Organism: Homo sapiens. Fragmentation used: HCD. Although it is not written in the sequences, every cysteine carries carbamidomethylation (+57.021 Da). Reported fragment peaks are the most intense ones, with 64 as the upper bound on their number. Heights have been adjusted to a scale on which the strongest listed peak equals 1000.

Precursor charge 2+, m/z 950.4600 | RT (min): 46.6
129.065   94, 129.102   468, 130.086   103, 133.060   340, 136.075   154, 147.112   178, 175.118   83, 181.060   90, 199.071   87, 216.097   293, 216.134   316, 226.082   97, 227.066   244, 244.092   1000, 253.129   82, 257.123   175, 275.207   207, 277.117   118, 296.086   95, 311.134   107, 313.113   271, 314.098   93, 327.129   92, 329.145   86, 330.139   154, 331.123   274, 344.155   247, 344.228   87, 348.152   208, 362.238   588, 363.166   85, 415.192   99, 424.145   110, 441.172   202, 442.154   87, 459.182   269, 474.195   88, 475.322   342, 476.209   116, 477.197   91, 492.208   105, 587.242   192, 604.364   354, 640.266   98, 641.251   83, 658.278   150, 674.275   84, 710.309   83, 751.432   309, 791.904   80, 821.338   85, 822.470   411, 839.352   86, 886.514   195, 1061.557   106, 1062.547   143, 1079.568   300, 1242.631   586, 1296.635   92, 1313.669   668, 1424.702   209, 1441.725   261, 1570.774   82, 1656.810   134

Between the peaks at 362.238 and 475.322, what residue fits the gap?
That is a gap of 113.084, so it matches leucine or isoleucine (L/I) (residue mass 113.084).

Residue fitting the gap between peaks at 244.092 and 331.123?
A residue mass of 87.032, that of serine (S), matches the observed gap of 87.031.

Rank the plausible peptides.
(ac)-SNSQQAYQEAFEISKK
Match confidence: very strong, 99%
Also possible: n/a

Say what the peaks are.
y1-H2O 129.102, y1-NH3 130.086, imm. Y 136.075, y1 147.112, a2 216.097, internal SK 216.134, b2-H2O 226.082, b2-NH3 227.066, b2 244.092, internal QQ 257.123, y2 275.207, internal FE 277.117, internal QEA-H2O 311.134, b3-H2O 313.113, b3-NH3 314.098, internal QEA 329.145, internal NSQ 330.139, b3 331.123, internal SQQ 344.155, y3-H2O 344.228, internal EAF 348.152, y3 362.238, internal QAY 363.166, internal SQQA 415.192, b4-H2O 441.172, b4-NH3 442.154, b4 459.182, y4 475.322, internal QEAF 476.209, internal EAFE 477.197, internal AYQE 492.208, b5 587.242, y5 604.364, b6-H2O 640.266, b6-NH3 641.251, b6 658.278, y6 751.432, b7 821.338, y7 822.470, y9-H2O 1061.557, y9-NH3 1062.547, y9 1079.568, y10 1242.631, y11-NH3 1296.635, y11 1313.669, y12-NH3 1424.702, y12 1441.725, y14 1656.810

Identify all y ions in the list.
y1, y2, y3, y4, y5, y6, y7, y9, y10, y11, y12 and y14.

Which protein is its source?
14-3-3 protein beta/alpha (YWHAB, P31946), residues 145 to 160.